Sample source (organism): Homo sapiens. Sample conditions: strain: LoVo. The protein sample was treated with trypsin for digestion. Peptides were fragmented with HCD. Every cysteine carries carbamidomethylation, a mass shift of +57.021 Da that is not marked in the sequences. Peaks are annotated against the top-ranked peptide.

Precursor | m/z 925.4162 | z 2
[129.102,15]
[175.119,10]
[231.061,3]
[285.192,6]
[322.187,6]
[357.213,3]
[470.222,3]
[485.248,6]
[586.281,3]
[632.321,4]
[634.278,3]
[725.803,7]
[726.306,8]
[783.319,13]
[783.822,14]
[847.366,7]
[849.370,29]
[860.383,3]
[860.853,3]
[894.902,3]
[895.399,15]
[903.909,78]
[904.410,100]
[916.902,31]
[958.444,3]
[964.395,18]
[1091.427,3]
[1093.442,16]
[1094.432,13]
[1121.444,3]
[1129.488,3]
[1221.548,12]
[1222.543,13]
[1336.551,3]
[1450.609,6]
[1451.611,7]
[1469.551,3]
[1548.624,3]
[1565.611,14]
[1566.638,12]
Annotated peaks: y(1) +R (175.119), y(2) +F (322.187), y(3) +Y (485.248), y(4) +F (632.321), y(6) +GC (849.370), y(7) +D (964.395), y(8) +E (1093.442), y(9) +K (1221.548), y(10) +D (1336.551), y(11) +N (1450.609), y(11)++ (725.803), y(12) +D (1565.611), y(12)++ (783.319), y(13)++ +K (847.366), b(2) +[+43.0058]-IK (285.192), y(12)-NH3 (1548.624), a(1) (129.102), p-NH3++ (916.902), y(11)++ M+1 (726.306), y(12)++ M+1 (783.822), y(9) M+1 (1222.543), y(11) M+1 (1451.611)
Top candidate: [+43.0058]-IKDNDKEDGCFYFR
Probability: 99%
Modifications: carbamylation on the N-terminus | Formula: C80H116N22O27S | Matched intensity: 49% | Bond coverage: 12 of 13 | Organism: Homo sapiens | Precursor neutral mass: 1848.818 Da | Stretches of unproven order: G9-C10